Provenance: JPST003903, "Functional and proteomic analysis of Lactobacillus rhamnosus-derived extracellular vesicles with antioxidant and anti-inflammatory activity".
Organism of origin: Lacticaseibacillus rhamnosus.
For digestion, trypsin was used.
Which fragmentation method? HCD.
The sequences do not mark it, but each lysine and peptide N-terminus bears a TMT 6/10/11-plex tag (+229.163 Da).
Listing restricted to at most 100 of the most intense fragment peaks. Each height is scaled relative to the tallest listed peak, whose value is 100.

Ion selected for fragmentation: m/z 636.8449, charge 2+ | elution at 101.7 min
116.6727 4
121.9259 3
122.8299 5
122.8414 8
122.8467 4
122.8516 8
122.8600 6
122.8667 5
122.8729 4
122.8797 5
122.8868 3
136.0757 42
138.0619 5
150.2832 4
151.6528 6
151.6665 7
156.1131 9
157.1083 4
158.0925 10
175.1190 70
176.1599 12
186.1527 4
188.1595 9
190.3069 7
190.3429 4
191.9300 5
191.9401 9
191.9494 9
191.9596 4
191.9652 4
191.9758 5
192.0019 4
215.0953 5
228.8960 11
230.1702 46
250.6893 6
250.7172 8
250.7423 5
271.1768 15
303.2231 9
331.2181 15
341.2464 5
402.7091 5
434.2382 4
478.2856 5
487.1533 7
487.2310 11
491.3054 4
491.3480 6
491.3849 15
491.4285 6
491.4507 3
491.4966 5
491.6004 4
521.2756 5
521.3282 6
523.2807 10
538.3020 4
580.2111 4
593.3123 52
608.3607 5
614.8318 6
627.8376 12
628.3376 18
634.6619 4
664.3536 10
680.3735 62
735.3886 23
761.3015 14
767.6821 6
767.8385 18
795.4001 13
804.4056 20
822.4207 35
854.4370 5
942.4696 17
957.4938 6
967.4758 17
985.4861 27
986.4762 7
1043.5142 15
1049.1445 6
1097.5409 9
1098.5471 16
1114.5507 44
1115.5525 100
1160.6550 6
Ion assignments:
y1 175.1190
y4 538.3020
y6 680.3735
y7 795.4001
y8 942.4696
b1 331.2181
b2 478.2856
b3 593.3123
b4 664.3536
b5 735.3886
b6 822.4207
b7 985.4861
y1-H2O 157.1083
y1-NH3 158.0925
y2-NH3 271.1768
y3-NH3 434.2382
y4-NH3 521.2756
b6-H2O 804.4056
b7-H2O 967.4758
a1 303.2231
a7 957.4938
precursor-H2O 2+ 627.8376
Y immonium 136.0757
tag ion 230.1702
precursor-H2O 2+ 13C 628.3376
Possible identities: {"TFDAASYLR": 0.99}
Modified residues: only the fixed ones; Theoretical neutral mass: 1271.6713 Da; Share of listed intensity explained: 50%; Measured neutral mass: 1271.675 Da; Order taken from the database: none